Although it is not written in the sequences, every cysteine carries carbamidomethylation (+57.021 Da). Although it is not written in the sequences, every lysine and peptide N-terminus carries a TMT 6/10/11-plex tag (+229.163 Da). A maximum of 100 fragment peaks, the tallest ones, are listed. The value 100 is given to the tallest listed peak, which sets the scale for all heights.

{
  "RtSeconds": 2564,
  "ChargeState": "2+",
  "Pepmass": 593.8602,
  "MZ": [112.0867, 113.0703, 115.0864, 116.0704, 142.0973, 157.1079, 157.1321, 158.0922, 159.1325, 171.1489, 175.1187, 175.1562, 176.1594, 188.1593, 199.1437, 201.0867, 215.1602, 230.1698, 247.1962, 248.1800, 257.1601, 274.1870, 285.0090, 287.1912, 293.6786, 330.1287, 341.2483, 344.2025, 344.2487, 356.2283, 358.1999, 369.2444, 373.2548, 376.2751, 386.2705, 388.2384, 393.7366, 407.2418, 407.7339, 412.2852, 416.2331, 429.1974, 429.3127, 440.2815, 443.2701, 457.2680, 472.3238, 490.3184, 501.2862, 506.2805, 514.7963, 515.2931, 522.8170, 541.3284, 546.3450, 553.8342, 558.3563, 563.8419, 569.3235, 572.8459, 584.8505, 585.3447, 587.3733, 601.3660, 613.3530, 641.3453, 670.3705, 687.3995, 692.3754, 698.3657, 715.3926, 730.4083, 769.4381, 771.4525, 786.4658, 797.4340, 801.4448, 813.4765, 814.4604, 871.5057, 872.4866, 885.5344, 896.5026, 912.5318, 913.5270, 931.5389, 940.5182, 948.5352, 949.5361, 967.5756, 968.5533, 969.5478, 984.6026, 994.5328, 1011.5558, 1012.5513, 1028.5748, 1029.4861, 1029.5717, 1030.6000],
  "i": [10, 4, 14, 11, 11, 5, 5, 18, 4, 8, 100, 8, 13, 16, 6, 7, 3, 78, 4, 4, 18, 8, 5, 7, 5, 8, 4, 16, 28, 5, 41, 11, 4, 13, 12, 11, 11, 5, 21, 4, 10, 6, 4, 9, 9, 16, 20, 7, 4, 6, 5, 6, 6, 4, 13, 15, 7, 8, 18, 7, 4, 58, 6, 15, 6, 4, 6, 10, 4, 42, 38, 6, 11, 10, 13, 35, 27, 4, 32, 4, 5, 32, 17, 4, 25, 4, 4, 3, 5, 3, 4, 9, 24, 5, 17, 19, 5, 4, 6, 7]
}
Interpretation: RAEEVVVR - 99%
Elemental formula: C48[13C]4H92N15[15N]O15
Precursor error: +2.2 ppm
Share of listed intensity explained: 61%
Bonds covered: 7 of 7
Organism: Homo sapiens
Measured neutral mass: 1185.706 Da
Order not shown by the fragments: none
Peak labels: 175.12: y1, 274.19: y2, 373.25: y3, 472.32: y4, 601.37: y5, 730.41: y6, 801.44: y7, 386.27: b1, 715.39: b4, 358.20: b4++, 814.46: b5, 407.73: b5++, 913.53: b6, 457.27: b6++, 157.11: y1-H2O, 158.09: y1-NH3, 257.16: y2-NH3, 356.23: y3-NH3, 440.28: b2-NH3, 569.32: b3-NH3, 698.37: b4-NH3, 797.43: b5-NH3, 896.50: b6-NH3, 429.31: a2, 558.36: a3, 687.40: a4, 786.47: a5, 885.53: a6, 584.85: precursor-H2O++, 585.34: precursor-NH3++, 171.15: internal-VV-CO, 199.14: internal-VV, 201.09: internal-AE, 330.13: internal-AEE, 429.20: internal-AEEV, 112.09: immonium R-NH3, 230.17: whole tag

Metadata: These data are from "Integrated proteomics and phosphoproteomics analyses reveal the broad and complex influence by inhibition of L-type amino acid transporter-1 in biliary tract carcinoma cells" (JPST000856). Origin (species): Homo sapiens. Conditions of this sample: strain: KKU-213; material: biliary tract cancer cells; extract: whole proteome. Digested with trypsin. Measured on Q Exactive.